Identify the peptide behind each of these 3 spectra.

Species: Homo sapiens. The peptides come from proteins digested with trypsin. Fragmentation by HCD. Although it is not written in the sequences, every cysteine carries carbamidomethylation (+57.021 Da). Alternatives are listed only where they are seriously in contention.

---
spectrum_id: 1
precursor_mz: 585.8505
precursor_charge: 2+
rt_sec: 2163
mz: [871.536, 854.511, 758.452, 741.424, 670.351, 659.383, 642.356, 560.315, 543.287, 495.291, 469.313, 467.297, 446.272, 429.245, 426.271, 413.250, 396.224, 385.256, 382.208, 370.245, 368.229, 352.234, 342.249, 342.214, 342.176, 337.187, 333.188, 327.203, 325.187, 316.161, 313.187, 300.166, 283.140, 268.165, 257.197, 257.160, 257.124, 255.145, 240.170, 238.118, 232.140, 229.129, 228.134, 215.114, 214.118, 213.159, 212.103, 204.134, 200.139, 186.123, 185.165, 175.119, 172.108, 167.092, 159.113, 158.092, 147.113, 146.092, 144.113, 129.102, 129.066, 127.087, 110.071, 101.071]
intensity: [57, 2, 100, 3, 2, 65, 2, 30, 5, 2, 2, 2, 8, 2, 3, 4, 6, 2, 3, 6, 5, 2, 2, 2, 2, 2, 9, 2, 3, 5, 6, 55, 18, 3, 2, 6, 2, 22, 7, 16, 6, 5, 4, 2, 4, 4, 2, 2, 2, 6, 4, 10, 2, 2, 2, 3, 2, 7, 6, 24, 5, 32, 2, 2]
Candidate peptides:
1. (carb)-AGKIVVNLTGR 95%
Cleavages seen: 8 of 10
Source protein: Small ribosomal subunit protein uS8 (RPS15A, P62244)
Position in protein: 58-68
Annotation: 175.119 -> y1; 232.140 -> y2; 333.188 -> y3; 446.272 -> y4; 560.315 -> y5; 659.383 -> y6; 758.452 -> y7; 871.536 -> y8; 300.166 -> b3; 413.250 -> b4; 158.092 -> y1-NH3; 215.114 -> y2-NH3; 316.161 -> y3-NH3; 429.245 -> y4-NH3; 543.287 -> y5-NH3; 642.356 -> y6-NH3; 741.424 -> y7-NH3; 854.511 -> y8-NH3; 283.140 -> b3-NH3; 396.224 -> b4-NH3; 495.291 -> b5-NH3; 385.256 -> a4; 185.165 -> int(IV-CO); 186.123 -> int(GK); 200.139 -> int(NL-CO); 213.159 -> int(IV); 214.118 -> int(VN); 228.134 -> int(NL); 313.187 -> int(VVN); 327.203 -> int(VNL); 426.271 -> int(IVVN)

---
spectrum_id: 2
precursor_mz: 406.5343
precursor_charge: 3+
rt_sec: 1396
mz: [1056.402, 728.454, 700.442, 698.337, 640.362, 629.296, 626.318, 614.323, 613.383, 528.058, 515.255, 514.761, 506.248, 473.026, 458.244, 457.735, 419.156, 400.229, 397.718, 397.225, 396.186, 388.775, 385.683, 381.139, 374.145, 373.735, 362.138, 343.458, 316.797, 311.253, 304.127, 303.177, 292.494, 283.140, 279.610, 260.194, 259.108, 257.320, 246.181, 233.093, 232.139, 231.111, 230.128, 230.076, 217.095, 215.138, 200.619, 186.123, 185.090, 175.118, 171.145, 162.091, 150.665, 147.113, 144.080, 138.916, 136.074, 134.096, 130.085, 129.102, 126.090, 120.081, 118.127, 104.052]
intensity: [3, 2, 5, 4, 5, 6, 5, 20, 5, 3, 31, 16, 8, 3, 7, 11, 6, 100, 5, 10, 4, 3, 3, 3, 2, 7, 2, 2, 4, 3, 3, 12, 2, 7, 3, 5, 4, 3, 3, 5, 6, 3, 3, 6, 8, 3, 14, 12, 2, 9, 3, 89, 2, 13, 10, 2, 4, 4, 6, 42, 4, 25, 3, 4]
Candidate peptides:
1. (ac)-FNDGKVDPAGR 99%
Cleavages seen: 9 of 10
Source protein: Regucalcin (RGN, Q15493)
Position in protein: 102-112
Annotation: 175.118 -> y1; 232.139 -> y2; 303.177 -> y3; 400.229 -> y4; 200.619 -> y4^2+; 515.255 -> y5; 614.323 -> y6; 457.735 -> y9^2+; 514.761 -> y10^2+; 304.127 -> b2; 419.156 -> b3; 506.248 -> y10-NH3^2+; 162.091 -> a1; 186.123 -> int(GK); 230.076 -> int(ND); 120.081 -> imm F

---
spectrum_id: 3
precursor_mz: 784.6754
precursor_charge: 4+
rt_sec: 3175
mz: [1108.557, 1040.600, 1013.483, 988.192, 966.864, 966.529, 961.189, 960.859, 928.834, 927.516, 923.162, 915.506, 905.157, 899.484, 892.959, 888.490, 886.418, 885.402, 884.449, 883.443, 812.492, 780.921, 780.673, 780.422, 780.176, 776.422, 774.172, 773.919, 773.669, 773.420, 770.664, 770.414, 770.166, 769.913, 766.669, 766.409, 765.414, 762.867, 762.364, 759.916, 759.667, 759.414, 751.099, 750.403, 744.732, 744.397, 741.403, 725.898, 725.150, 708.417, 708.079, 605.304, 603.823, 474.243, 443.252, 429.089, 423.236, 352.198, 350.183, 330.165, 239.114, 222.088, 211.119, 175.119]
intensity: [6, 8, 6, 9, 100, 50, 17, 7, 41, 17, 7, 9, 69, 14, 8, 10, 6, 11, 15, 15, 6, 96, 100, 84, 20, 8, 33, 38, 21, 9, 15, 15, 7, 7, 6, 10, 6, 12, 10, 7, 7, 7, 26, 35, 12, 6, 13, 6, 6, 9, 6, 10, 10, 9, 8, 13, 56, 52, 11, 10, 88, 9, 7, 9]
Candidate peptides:
1. THLAPYSDELRQRLAARLEALKENGGAR 90%
Cleavages seen: 9 of 27
Source protein: Apolipoprotein A-I (APOA1, P02647)
Position in protein: 185-212
Annotation: 175.119 -> y1; 474.243 -> y5; 915.506 -> y9; 708.079 -> y19^3+; 751.099 -> y20^3+; 905.157 -> y24^3+; 928.834 -> y25^3+; 966.529 -> y26^3+; 725.150 -> y26^4+; 759.414 -> y27^4+; 239.114 -> b2; 352.198 -> b3; 423.236 -> b4; 885.402 -> b8; 211.119 -> a2; 780.176 -> precursor-H2O^4+; 780.422 -> precursor-NH3^4+; 708.417 -> y19^3+ iso1; 759.667 -> y27^4+ iso1; 759.916 -> y27^4+ iso2; 780.673 -> precursor-NH3^4+ iso1; 780.921 -> precursor-NH3^4+ iso2; 966.864 -> y26^3+ iso1